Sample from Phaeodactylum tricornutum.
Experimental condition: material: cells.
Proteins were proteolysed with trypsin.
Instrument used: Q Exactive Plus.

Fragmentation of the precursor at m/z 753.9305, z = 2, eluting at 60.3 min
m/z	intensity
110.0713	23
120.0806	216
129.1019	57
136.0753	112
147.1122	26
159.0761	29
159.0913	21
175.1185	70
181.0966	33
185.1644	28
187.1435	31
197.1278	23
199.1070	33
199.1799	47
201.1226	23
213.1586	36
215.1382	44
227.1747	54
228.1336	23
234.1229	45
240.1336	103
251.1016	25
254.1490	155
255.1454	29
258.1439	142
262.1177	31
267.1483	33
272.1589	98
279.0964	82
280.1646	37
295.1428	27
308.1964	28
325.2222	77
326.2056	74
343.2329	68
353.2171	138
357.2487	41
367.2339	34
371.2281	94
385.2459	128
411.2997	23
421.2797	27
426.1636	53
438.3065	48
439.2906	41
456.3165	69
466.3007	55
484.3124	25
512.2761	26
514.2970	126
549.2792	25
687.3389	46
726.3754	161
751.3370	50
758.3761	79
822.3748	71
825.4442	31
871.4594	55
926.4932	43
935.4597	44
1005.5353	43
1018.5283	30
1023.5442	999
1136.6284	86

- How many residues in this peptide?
  14 residues in total.

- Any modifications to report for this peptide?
  The answer is no.

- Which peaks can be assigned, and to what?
  1023.54 y9, 726.38 y6, 254.15 internal-GTL-H2O, 258.14 b3, 353.22 b4-H2O, 385.25 internal-GTLL, 514.30 y4, 240.13 b3-H2O, 272.16 internal-GTL, 371.23 b4, 1136.63 y10, 175.12 y1, 456.32 a5, 343.23 a4, 129.10 a2, 466.30 b5-H2O, 227.17 internal-LL, 199.18 internal-LL-CO, 215.14 internal-TL, 926.49 y8, 1005.54 y9-H2O, 199.11 internal-PT, 181.10 internal-PT-H2O, 825.44 y7, 187.14 internal-TL-CO, 255.15 y2-NH3, 159.08 internal-GT, 512.28 y9²⁺, 484.31 b5, 201.12 internal-TV, 197.13 internal-VP

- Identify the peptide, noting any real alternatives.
  VGTLLPTVPDELPR (very strong, 99%)

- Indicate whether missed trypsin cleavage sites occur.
  None.

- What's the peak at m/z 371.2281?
  The peak at m/z 371.2281 comes from b4, that is, the first 4 residues (VGTL), charge 1+.